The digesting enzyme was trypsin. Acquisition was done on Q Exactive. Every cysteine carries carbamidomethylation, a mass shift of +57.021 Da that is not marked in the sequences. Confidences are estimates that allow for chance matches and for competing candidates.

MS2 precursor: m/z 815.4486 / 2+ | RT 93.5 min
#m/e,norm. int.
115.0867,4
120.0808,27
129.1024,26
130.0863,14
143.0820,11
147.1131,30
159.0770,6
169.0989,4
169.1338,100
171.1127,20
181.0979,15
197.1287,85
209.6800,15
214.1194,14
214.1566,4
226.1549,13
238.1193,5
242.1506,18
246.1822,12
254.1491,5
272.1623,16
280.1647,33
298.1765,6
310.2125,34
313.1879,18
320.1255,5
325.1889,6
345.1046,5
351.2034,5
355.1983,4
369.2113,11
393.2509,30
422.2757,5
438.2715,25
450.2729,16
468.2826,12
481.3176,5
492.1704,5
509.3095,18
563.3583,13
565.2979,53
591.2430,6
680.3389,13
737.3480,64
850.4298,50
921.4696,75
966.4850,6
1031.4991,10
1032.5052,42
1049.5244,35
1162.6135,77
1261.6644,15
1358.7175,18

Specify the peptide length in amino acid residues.
It has 16 residues.

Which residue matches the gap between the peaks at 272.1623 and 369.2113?
The gap amounts to 97.0490; the matching residue is proline (P) at residue mass 97.0528.

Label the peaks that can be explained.
120.08 is Imm-F | 129.10 is y1-H2O | 130.09 is y1-NH3 | 147.11 is y1 | 159.08 is internal GT | 169.13 is internal PV-CO | 171.11 is b2 | 197.13 is internal PV | 214.16 is internal LQ-CO | 242.15 is internal LQ | 246.18 is y2 | 254.15 is b3-H2O | 272.16 is b3 | 280.16 is internal TPV-H2O | 298.18 is internal TPV | 310.21 is internal PVL | 313.19 is internal LQA | 320.13 is internal GDF | 345.10 is internal GDGD | 351.20 is b4-H2O | 355.20 is internal GTPV | 369.21 is b4 | 393.25 is y3 | 438.27 is internal PVLQ | 450.27 is b5-H2O | 468.28 is b5 | 509.31 is internal PVLQA | 563.36 is b6-H2O | 565.30 is y5 | 737.35 is y7 | 850.43 is y8 | 921.47 is y9 | 1032.51 is y10-NH3 | 1049.52 is y10 | 1162.61 is y11 | 1261.66 is y12 | 1358.72 is y13

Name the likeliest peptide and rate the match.
1. LGTPVLQALGDGDFVK: 0.99

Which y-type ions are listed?
y1, y2, y3, y5, y7, y8, y9, y10, y11, y12 and y13.

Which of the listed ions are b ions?
b2, b3, b4 and b5.

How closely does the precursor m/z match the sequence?
A theoretical m/z of 815.4460 puts the error at +3.2 ppm.

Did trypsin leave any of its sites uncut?
None present.